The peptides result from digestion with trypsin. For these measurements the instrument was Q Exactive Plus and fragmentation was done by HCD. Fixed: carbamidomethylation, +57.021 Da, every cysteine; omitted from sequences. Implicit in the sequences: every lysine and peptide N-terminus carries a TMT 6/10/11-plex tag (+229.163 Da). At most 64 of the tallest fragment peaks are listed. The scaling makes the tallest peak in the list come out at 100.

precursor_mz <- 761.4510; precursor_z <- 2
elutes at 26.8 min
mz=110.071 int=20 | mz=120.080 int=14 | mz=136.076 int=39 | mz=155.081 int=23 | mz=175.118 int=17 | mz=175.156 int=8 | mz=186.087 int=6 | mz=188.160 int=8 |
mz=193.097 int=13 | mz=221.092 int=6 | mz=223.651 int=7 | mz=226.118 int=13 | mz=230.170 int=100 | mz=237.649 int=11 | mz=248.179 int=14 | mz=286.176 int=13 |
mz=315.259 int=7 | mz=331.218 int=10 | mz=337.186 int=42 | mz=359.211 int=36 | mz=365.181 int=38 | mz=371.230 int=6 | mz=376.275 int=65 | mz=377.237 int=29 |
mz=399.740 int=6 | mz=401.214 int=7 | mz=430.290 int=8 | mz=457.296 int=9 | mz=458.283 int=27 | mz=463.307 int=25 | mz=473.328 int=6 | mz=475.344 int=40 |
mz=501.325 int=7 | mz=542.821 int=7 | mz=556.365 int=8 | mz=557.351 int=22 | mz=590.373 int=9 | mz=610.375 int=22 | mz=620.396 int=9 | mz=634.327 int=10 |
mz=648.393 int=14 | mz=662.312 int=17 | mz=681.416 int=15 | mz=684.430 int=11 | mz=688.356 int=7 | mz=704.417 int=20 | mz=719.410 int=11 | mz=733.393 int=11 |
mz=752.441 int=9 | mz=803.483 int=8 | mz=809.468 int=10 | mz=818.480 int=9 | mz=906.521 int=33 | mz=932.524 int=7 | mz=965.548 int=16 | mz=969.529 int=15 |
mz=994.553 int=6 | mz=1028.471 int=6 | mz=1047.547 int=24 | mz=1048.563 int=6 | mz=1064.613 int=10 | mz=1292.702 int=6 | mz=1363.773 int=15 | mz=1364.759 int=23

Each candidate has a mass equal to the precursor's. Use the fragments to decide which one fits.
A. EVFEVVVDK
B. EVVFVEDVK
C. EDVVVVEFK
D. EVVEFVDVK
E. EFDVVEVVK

Chosen: B (EVVFVEDVK). Matched b and y ions stand at 6 for A, 14 for B, 2 for C, 10 for D and 4 for E.

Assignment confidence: 99%
Interpreted peaks:
mz,ion
376.275,y1
475.344,y2
590.373,y3
719.410,y4
818.480,y5
965.548,y6
1064.613,y7
359.211,b1
458.283,b2
557.351,b3
704.417,b4
803.483,b5
932.524,b6
1047.547,b7
331.218,a1
430.290,a2
752.441,parent-H2O++
120.080,F immonium
230.170,intact tag